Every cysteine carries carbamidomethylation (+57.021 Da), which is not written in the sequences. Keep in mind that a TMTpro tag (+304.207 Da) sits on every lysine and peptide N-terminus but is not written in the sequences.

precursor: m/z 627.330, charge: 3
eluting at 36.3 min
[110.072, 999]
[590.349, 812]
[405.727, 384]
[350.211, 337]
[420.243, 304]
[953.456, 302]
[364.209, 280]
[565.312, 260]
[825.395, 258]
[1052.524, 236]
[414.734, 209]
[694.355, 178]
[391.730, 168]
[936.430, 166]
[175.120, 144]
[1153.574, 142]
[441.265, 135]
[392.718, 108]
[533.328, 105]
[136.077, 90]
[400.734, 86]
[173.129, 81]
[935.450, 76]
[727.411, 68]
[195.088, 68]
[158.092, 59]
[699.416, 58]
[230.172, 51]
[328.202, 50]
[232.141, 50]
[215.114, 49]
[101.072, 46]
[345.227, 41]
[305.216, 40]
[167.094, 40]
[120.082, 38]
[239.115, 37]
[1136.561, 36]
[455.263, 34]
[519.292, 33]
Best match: DLGHTVQMEGYLGR (almost certain)
Calculated mass: 1878.9583 Da
Protein: Spectrin beta chain (Sptb, Q3UGX2)
Location: 2175-2188
Species: Mus musculus
Precursor neutral mass: 1878.968 Da
Order not shown by the fragments: G10-Y11
Fragment assignments:
101.072 → imm(Q)
110.072 → imm(H)
136.077 → imm(Y)
158.092 → y1-NH3
167.094 → GH-CO internal
175.120 → y1
195.088 → GH internal
215.114 → y2-NH3
232.141 → y2
239.115 → HT internal
305.216 → intact tag
328.202 → y3-NH3
345.227 → y3
364.209 → b4^2
405.727 → b5-H2O^2
414.734 → b5^2
420.243 → b1
455.263 → b6-H2O^2
519.292 → b7-H2O^2
533.328 → b2
565.312 → y5
590.349 → b3
694.355 → y6
699.416 → a4
727.411 → b4
825.395 → y7
935.450 → y8-H2O
936.430 → y8-NH3
953.456 → y8
1052.524 → y9
1153.574 → y10

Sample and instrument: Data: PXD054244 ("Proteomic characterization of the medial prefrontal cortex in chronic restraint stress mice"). Sample: Mus musculus. Chronic restraint stress was used to model depression in mice, and proteins of the medial prefrontal cortex were compared between stressed and control mice by TMT-labelled quantitative proteomics. Differential proteins were analysed for functional enrichment, pointing to synaptic function, autophagy and Wnt2b/beta-catenin signalling. Sample conditions: material: medial prefrontal cortex. The digesting enzyme was trypsin. These spectra were measured on Orbitrap Fusion Lumos.